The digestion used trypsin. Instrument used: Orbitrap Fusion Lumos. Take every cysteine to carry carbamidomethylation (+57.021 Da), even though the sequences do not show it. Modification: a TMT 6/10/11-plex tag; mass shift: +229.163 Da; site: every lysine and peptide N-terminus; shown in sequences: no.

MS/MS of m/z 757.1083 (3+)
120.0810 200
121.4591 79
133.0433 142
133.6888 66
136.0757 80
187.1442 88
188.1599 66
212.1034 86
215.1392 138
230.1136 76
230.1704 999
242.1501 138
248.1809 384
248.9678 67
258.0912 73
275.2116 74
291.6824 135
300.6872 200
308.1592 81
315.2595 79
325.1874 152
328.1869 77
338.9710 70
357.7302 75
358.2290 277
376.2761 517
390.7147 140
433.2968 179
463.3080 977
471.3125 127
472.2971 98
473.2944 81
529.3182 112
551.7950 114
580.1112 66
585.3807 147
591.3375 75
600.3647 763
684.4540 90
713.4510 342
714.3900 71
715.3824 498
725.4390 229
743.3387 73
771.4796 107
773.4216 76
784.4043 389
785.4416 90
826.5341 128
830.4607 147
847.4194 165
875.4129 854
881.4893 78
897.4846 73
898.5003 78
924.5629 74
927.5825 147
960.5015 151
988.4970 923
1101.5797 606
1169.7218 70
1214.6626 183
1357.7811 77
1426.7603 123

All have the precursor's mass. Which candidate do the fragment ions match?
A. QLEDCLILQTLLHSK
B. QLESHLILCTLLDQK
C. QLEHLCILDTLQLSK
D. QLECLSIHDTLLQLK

A (QLEDCLILQTLLHSK). Per candidate, the matched b and y ions number 13 for A, 4 for B, 5 for C and 5 for D.

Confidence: 99%
Identified fragments: 376.2761 [y1]; 463.3080 [y2]; 300.6872 [y3^2+]; 713.4510 [y4]; 826.5341 [y5]; 927.5825 [y6]; 358.2290 [b1]; 471.3125 [b2]; 715.3824 [b4]; 875.4129 [b5]; 988.4970 [b6]; 1101.5797 [b7]; 1214.6626 [b8]; 291.6824 [y3-H2O^2+]; 847.4194 [a5]; 960.5015 [a6]; 187.1442 [internal-TL-CO]; 212.1034 [internal-QT-H2O]; 215.1392 [internal-TL]; 230.1136 [internal-QT]; 242.1501 [internal-LQ]; 133.0433 [Imm-C(cam)]; 230.1704 [tag ion]